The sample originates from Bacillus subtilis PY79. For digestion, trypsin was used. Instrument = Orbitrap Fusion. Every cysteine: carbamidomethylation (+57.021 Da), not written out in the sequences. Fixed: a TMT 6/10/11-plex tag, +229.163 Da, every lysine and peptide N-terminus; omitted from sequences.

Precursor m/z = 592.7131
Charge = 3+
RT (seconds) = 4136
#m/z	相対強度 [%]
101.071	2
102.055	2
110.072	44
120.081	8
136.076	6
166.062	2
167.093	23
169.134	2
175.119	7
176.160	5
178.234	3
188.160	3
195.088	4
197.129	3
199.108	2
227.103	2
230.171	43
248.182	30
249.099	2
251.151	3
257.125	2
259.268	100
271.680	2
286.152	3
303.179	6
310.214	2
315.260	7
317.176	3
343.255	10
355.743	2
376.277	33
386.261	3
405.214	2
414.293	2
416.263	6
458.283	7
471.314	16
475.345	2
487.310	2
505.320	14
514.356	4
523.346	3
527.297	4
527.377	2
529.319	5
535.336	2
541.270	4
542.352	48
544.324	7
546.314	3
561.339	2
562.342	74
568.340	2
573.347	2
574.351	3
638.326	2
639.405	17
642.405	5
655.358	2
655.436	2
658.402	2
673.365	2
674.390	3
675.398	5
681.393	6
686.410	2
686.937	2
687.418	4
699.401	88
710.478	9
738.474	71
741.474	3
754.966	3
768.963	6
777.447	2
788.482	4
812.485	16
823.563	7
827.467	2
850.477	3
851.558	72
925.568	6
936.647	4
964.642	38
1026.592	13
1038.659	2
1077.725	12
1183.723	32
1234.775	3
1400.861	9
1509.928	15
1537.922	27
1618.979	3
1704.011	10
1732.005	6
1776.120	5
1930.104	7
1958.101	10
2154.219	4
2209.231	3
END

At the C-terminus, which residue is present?
K, lysine.

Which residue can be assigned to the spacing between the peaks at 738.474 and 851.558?
A residue mass of 113.084, that of leucine or isoleucine (L/I), matches the observed gap of 113.084.

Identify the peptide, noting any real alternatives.
1. IQAPVLLIHGEK, probability 90%

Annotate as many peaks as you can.
101.071 immonium Q, 102.055 immonium E, 110.072 immonium H, 167.093 int HG-CO, 169.134 int PV-CO, 195.088 int HG, 197.129 int PV, 230.171 whole tag, 251.151 int IH, 310.214 int PVL, 315.260 a1, 343.255 b1, 376.277 y1, 471.314 b2, 487.310 y2-H2O, 505.320 y2, 514.356 a3, 542.352 b3, 562.342 y3, 639.405 b4, 681.393 y4-H2O, 699.401 y4, 710.478 a5, 738.474 b5, 812.485 y5, 823.563 a6, 851.558 b6, 925.568 y6, 936.647 a7, 964.642 b7, 1038.659 y7, 1077.725 b8, 1234.775 y9, 1400.861 b11, 1776.120 parent

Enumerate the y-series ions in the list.
y1, y2, y3, y4, y5, y6, y7 and y9.

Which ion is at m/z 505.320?
m/z 505.320 is labelled y2, which refers to the last 2 residues (EK), charge 1+.

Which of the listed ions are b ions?
b1, b2, b3, b4, b5, b6, b7, b8 and b11.

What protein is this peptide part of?
Uncharacterized peptidase YtmA (ytmA, O34493), residues 192 to 203.